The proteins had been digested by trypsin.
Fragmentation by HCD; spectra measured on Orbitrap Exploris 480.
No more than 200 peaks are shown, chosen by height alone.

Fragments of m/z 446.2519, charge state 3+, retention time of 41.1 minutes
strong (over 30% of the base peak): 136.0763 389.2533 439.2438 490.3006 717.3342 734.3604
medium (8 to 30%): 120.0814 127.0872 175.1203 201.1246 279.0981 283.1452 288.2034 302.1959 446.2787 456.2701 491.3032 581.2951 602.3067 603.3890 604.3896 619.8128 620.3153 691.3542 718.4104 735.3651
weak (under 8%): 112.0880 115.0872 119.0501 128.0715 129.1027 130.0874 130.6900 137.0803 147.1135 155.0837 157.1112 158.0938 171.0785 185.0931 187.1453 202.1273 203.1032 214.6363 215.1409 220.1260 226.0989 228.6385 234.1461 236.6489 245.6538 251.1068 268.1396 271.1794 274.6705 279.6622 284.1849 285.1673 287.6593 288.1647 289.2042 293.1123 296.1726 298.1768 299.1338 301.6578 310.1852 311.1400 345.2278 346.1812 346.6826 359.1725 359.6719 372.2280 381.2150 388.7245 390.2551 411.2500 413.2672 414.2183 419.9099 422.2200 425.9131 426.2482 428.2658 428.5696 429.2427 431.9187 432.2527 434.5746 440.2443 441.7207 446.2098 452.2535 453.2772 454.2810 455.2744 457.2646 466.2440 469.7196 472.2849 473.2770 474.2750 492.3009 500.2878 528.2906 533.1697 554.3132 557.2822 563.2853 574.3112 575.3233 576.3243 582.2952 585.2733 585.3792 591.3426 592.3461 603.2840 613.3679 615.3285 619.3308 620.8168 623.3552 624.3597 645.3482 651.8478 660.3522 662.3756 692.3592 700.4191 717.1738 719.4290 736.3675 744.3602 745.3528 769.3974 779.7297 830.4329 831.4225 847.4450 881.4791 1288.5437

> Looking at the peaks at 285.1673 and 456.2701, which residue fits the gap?
For a gap of 171.1028, the match is lysine (K) with carbamylation, with residue mass 171.1008.

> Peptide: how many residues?
It contains 10 residues.

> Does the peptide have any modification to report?
Yes. Modification(s): carbamylation on K3.

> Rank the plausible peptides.
RQK[Carbamyl]YDITTLR
How sure: fairly high, 90%

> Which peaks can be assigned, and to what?
ion	m/z
R-NH3 immonium	112.0880
Y immonium	136.0763
Y immonium isotope	137.0803
y1-NH3+	158.0938
y1+	175.1203
TT-H2O internal	185.0931
IT-CO internal	187.1453
TT internal	203.1032
IT internal	215.1409
b3-NH3++	220.1260
b3++	228.6385
y4-H2O++	236.6489
y4++	245.6538
b2-NH3+	268.1396
y2-NH3+	271.1794
YD internal	279.0981
b2+	285.1673
y2+	288.2034
y2+ isotope	289.2042
b4-NH3++	301.6578
y5++	302.1959
b5-NH3++	359.1725
b5-NH3++ isotope	359.6719
y3-NH3+	372.2280
y3+	389.2533
y3+ isotope	390.2551
b3-NH3+	439.2438
b3-NH3+ isotope	440.2443
b3+	456.2701
b7-NH3++	466.2440
y4-H2O+	472.2849
y4-NH3+	473.2770
y4+	490.3006
y4+ isotope	491.3032
K[Carbamyl]YDI internal	563.2853
y5-H2O+	585.3792
a4+	591.3426
a4+ isotope	592.3461
b4-NH3+	602.3067
y5+	603.3890
y5+ isotope	604.3896
b4+	619.3308
b5-NH3+	717.3342
y6+	718.4104
b5+	734.3604
b5+ isotope	735.3651
b5+ 2nd isotope	736.3675
b6-NH3+	830.4329
b6+	847.4450
y7+	881.4791

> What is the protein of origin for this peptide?
Troponin T, fast skeletal muscle (TNNT3, A0ABM5FL80, Pogona vitticeps), residues 206 to 215; the same sequence is also encoded elsewhere (other genes: 1).

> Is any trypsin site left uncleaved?
Uncut after R1; total 1.

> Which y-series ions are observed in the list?
y1, y2, y3, y4, y5, y6 and y7.

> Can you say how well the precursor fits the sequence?
The deviation from the calculated m/z of 446.2492 is +6.0 ppm.